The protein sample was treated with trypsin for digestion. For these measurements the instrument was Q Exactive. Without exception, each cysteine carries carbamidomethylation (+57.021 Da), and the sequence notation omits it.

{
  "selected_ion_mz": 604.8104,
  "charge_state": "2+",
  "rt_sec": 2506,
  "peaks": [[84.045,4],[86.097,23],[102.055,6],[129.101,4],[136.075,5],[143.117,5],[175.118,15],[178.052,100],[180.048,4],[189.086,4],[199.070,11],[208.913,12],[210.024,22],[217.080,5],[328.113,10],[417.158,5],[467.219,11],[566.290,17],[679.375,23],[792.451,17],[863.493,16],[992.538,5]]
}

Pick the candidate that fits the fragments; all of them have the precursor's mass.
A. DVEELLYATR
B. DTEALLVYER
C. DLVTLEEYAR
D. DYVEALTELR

DTEALLVYER, candidate B.

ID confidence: almost certain, 99%
Assignments: imm(E-H2O) at 84.045; imm(L/I) at 86.097; imm(E) at 102.055; imm(Y) at 136.075; y1+ at 175.118; a2+ at 189.086; b2-H2O+ at 199.070; b2+ at 217.080; b3-H2O+ at 328.113; b4+ at 417.158; y3+ at 467.219; y4+ at 566.290; y5+ at 679.375; y6+ at 792.451; y7+ at 863.493; y8+ at 992.538